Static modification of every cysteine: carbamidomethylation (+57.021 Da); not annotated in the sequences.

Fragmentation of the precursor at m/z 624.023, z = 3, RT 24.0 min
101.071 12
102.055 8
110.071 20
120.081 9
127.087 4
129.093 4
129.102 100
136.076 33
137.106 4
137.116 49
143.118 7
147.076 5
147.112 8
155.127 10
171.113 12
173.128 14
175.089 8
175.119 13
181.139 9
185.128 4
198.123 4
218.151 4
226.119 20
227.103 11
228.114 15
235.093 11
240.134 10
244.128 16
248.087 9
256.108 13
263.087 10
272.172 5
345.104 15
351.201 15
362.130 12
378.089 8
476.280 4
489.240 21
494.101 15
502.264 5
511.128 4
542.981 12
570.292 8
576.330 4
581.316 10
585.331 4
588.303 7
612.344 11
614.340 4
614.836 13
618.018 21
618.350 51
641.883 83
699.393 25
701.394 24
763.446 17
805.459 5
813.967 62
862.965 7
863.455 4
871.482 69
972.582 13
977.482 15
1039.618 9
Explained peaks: y1 (175.12) | y4 (476.28) | y6 (701.39) | y6++ (351.20) | y9 (1039.62) | y11++ (641.88) | y12++ (699.39) | y13++ (763.45) | y14++ (813.97) | y14+++ (542.98) | y15++ (871.48) | b2 (244.13) | b5 (588.30) | b10++ (585.33) | y14-NH3++ (805.46) | y15-NH3++ (862.97) | b2-H2O (226.12) | b2-NH3 (227.10) | b5-H2O (570.29) | b10-H2O++ (576.33) | parent-H2O+++ (618.02) | parent-NH3+++ (618.35) | immonium Q (101.07)
Candidate peptides:
1. KDTKDSRPKLPQTLSR [firm]
Modified residues: none | Cleavages seen: 9 of 15 | Organism: Homo sapiens

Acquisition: In terms of species, the sample is from Homo sapiens. Conditions of this sample: strain: MCF-7; material: cell lysate; method: SILAC, Q Exactive; silac pair: MCF-7 vs MCF-7 control. The proteins were cleaved with trypsin. The data were collected using HCD fragmentation.